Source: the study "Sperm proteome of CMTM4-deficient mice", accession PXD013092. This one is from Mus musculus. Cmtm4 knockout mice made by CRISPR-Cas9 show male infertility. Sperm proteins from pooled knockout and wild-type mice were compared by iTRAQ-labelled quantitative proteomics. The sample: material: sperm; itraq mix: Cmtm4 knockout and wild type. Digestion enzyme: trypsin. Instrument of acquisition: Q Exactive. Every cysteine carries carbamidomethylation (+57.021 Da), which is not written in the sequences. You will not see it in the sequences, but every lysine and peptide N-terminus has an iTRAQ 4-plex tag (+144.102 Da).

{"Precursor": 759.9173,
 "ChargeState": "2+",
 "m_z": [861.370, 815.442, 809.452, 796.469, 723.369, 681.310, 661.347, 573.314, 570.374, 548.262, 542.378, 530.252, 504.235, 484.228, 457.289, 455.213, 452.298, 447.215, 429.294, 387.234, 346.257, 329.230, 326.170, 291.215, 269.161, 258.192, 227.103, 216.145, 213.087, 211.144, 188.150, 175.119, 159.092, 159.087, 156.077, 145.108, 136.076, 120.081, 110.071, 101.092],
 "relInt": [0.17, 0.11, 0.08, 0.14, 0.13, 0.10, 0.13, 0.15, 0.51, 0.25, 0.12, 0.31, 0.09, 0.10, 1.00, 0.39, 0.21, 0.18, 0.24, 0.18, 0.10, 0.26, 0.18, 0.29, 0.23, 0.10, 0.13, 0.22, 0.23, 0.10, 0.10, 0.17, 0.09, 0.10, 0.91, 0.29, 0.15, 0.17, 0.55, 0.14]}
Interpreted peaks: 156.077 (y1), 269.161 (y2), 723.369 (y6), 216.145 (b1), 329.230 (b2), 457.289 (b3), 570.374 (b4), 796.469 (b6), 188.150 (a1), 429.294 (a3), 542.378 (a4), 211.144 (internal-LP), 213.087 (internal-PD), 227.103 (internal-PE), 326.170 (internal-PDL), 455.213 (internal-EPDL), 681.310 (internal-PEPDLE), 110.071 (imm(H)), 145.108 (cleaved tag)
Suggested sequence: ALQLPEPDLEIH
Match confidence: 99%
PTMs: only the fixed ones
Mass error: -0.7 ppm
Bond coverage: 7 of 11
From protein: Transmembrane protein 126A (Tmem126a, Q9D8Y1)
Taxon: Mus musculus
Order not fixed by the main ion series: P5-E6, P7-E10